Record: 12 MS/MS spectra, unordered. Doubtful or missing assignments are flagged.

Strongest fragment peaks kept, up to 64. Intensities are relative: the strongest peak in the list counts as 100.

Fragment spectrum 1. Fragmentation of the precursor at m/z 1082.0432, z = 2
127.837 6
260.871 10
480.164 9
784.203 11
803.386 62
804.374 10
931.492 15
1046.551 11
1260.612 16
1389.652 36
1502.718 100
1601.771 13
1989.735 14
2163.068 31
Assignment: VELGYVLEDDVKPLSDSER (0.90)
Matched intensity: 79% | Cleavages seen: 6 of 18 | Precursor neutral mass: 2162.072 Da | Order not fixed by the main ion series: V1-Y5, D9-V11, P13-R19
Peak assignments: [(1502.72, "y13"), (803.39, "y7"), (1389.65, "y12"), (2163.07, "prec"), (1260.61, "y11"), (931.49, "y8"), (1601.77, "y14")]

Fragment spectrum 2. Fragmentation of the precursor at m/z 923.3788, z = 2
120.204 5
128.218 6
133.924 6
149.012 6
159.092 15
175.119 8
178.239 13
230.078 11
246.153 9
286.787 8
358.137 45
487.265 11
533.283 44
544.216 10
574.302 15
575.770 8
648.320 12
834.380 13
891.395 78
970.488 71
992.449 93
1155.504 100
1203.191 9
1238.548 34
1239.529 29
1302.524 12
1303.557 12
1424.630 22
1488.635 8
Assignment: NDQWM[+15.9949]YTGGEDWTAR (0.99)
Matched intensity: 72% | Cleavages seen: 11 of 14 | Precursor neutral mass: 1844.743 Da | Order not fixed by the main ion series: N1-D2, G9-E10, W12-T13
Peak assignments: [(1155.50, "y10"), (992.45, "y9"), (891.40, "y8"), (358.14, "b3"), (533.28, "y4"), (1238.55, "y11-CH4SO"), (1424.63, "y12-CH4SO"), (159.09, "immonium W"), (834.38, "y7"), (648.32, "y5"), (1302.52, "y11"), (230.08, "b2"), (544.22, "b4"), (246.15, "y2"), (175.12, "y1"), (1488.64, "y12")]

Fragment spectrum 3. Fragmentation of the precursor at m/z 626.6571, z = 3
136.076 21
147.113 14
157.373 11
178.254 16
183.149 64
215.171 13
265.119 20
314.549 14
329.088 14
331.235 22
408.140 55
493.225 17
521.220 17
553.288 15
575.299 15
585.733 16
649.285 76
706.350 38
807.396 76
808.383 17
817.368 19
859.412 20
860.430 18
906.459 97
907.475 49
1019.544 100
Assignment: YEDIQPIIVTMEDAIK (0.99)
Matched intensity: 67% | Cleavages seen: 10 of 15 | Precursor neutral mass: 1876.949 Da | Order not fixed by the main ion series: Y1-D3, P6-I7, E12-D13, A14-I15
Peak assignments: [(1019.54, "y9"), (906.46, "y8"), (807.40, "y7"), (649.29, "b5"), (408.14, "b3"), (706.35, "y6"), (331.24, "y3"), (136.08, "immonium Y"), (859.41, "b7"), (265.12, "a2"), (521.22, "b4"), (575.30, "y5"), (147.11, "y1")]

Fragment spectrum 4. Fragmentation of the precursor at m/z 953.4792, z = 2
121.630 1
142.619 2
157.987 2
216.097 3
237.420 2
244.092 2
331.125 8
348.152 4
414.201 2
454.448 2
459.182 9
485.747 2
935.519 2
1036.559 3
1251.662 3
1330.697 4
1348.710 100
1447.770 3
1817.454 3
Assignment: TNDQVPSQTLTSATLSSR (0.90)
Matched intensity: 88% | Cleavages seen: 7 of 17 | Precursor neutral mass: 1904.944 Da | Order not fixed by the main ion series: T1-N2, S7-Q8, L10-R18
Peak assignments: [(1348.71, "y13"), (459.18, "b4"), (331.13, "b3"), (1330.70, "y13-H2O"), (216.10, "b2"), (1251.66, "y12"), (1447.77, "y14"), (1036.56, "y10"), (935.52, "y9"), (244.09, "int DQ"), (414.20, "int PSQT")]

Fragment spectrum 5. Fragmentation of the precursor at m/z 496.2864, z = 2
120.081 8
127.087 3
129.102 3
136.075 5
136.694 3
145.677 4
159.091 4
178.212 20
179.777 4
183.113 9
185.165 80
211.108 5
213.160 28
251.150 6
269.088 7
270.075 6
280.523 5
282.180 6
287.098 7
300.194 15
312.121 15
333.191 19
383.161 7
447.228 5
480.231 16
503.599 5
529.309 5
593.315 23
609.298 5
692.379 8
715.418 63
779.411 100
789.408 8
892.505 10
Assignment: VLSVLM[+15.9949]WK (0.99)
Matched intensity: 74% | Cleavages seen: 6 of 7 | Precursor neutral mass: 990.558 Da | Order not fixed by the main ion series: W7-K8
Peak assignments: [(779.41, "y6"), (185.17, "a2"), (715.42, "y6-CH4SO"), (213.16, "b2"), (593.32, "y4"), (333.19, "y2"), (480.23, "y3"), (300.19, "b3"), (892.51, "y7"), (692.38, "y5"), (282.18, "b3-H2O"), (447.23, "int SVLM[+15.9949]"), (159.09, "immonium W"), (129.10, "y1-H2O")]

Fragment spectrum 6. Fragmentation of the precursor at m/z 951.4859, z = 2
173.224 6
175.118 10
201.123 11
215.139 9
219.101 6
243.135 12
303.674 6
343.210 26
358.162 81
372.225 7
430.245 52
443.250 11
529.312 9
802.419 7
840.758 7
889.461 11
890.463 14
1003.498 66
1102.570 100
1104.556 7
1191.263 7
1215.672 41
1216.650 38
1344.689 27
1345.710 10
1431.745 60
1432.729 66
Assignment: LEDISELVNSC[+57.0215]LVSPAR (0.99)
Matched intensity: 76% | Cleavages seen: 13 of 16 | Precursor neutral mass: 1900.957 Da | Order not fixed by the main ion series: L1-E2, C11-L12, P15-A16
Peak assignments: [(1102.57, "y10"), (358.16, "b3"), (1003.50, "y9"), (1431.75, "y13"), (430.25, "y4"), (1215.67, "y11"), (1344.69, "y12"), (343.21, "y3"), (243.14, "b2"), (201.12, "int IS"), (889.46, "y8"), (443.25, "int ISEL"), (175.12, "y1"), (215.14, "a2"), (529.31, "y5"), (802.42, "y7")]

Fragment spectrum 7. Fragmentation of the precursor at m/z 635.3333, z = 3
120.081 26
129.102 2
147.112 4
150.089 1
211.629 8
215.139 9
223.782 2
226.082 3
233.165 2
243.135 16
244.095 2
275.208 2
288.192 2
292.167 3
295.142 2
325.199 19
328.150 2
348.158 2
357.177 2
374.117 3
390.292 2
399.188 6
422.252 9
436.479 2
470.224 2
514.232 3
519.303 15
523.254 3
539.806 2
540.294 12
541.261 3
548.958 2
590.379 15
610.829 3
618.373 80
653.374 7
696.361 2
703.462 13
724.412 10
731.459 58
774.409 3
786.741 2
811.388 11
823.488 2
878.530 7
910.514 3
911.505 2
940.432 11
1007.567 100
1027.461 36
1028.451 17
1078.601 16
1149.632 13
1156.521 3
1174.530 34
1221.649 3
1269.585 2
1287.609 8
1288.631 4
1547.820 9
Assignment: IENPTEAAAPSVAIHVER (0.99)
Matched intensity: 34% | Cleavages seen: 10 of 17 | Precursor neutral mass: 1902.978 Da | Order not fixed by the main ion series: I1-E2, P4-A7, H15-R18
Peak assignments: [(1007.57, "y9"), (1078.60, "y10"), (243.14, "b2"), (1149.63, "y11"), (540.29, "y4"), (724.41, "y6"), (215.14, "a2"), (1547.82, "y15"), (653.37, "y5"), (399.19, "int PTEA"), (523.25, "y4-NH3"), (774.41, "y15 2+"), (541.26, "int PTEAAA"), (910.51, "y8"), (328.15, "int PTE"), (470.22, "int PTEAA"), (823.49, "y7"), (539.81, "y10 2+"), (357.18, "b3")]

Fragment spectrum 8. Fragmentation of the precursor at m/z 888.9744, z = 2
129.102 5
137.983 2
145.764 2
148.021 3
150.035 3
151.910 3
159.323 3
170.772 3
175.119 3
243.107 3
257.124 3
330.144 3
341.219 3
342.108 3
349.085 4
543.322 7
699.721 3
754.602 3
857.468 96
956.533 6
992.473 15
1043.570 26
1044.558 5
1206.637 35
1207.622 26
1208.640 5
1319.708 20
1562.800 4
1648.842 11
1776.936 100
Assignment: KSGGQIYSVPIGGMVQR (0.90)
Matched intensity: 74% | Cleavages seen: 7 of 16 | Precursor neutral mass: 1775.934 Da | Order not fixed by the main ion series: S2-Q5, P10-Q16
Peak assignments: [(1776.94, "prec"), (857.47, "y8"), (1206.64, "y11"), (1043.57, "y10"), (1319.71, "y12"), (1648.84, "y16"), (956.53, "y9"), (243.11, "int GGQ"), (175.12, "y1")]

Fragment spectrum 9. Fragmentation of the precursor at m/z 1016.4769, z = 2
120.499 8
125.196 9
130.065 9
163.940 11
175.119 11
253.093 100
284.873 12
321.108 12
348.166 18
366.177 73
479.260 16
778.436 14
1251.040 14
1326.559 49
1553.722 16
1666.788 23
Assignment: DHLLNLAEEYMQDVADR (0.90)
Matched intensity: 68% | Cleavages seen: 5 of 16 | Precursor neutral mass: 2030.939 Da | Order not fixed by the main ion series: D1-H2, N5-L6, A7-D16
Peak assignments: [(253.09, "b2"), (366.18, "b3"), (1326.56, "y11"), (348.17, "b3-H2O"), (479.26, "b4"), (175.12, "y1")]

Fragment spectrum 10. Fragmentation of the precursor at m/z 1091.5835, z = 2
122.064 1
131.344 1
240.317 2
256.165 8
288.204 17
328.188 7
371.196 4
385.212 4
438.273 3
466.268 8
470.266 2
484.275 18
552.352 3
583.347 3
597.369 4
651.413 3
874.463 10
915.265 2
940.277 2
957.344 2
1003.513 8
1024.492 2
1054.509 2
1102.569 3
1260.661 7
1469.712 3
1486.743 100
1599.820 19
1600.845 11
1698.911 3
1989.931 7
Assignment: VGVLDVLPESAVEGLTAEDLR (0.90)
Matched intensity: 81% | Cleavages seen: 9 of 20 | Precursor neutral mass: 2181.152 Da | Order not fixed by the main ion series: V1-V3, L4-D5, P8-E9, S10-A11, G14-D19, L20-R21
Peak assignments: [(1486.74, "y14"), (1599.82, "y15"), (484.28, "b5"), (288.20, "y2"), (874.46, "y8"), (1003.51, "y9"), (466.27, "b5-H2O"), (256.17, "b3"), (328.19, "int VLD"), (1260.66, "y12"), (385.21, "int GVLD"), (1102.57, "y10"), (583.35, "b6"), (1698.91, "y16"), (1469.71, "y14-NH3")]

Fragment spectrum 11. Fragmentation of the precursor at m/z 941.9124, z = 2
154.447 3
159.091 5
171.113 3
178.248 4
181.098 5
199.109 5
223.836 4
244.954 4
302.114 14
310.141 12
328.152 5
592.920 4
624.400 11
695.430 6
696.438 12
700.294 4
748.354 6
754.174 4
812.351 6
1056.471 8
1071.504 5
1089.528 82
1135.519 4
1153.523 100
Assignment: WDTPTEPPFSTNSEM[+15.9949]K (0.90)
Matched intensity: 79% | Cleavages seen: 4 of 15 | Precursor neutral mass: 1881.810 Da | Order not fixed by the main ion series: W1-D2, T3-E6, P8-F9, S10-K16
Peak assignments: [(1153.52, "y10"), (1089.53, "y10-CH4SO"), (302.11, "b2"), (310.14, "int PTE-H2O"), (1056.47, "y9"), (812.35, "y7"), (328.15, "int PTE"), (199.11, "int TP"), (159.09, "immonium W"), (181.10, "int TP-H2O"), (1135.52, "y10-H2O"), (171.11, "int TP-CO")]

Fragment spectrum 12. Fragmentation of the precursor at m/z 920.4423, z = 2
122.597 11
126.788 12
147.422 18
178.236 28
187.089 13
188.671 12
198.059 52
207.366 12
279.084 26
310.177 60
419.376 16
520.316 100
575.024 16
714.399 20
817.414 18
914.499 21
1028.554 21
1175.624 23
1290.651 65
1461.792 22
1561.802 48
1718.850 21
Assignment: MM[+15.9949]TGIDFNSIGHPIYK (0.65); M[+15.9949]MTGIDFNSIGHPIYK (0.35)
Localization is not certain.
Precursor neutral mass: 1838.870 Da
Peak assignments, taking the likeliest candidate: [(520.32, "y4"), (1290.65, "y11"), (310.18, "y2"), (1561.80, "y14"), (279.08, "b2"), (1175.62, "y10"), (1028.55, "y9"), (714.40, "y6")]

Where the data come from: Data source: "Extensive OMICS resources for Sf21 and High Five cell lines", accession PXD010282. Organisms in this study: Spodoptera frugiperda and Trichoplusia ni. Digestion enzyme: trypsin. Fragment peaks have been charge-reduced to 1+ wherever their charge could be determined.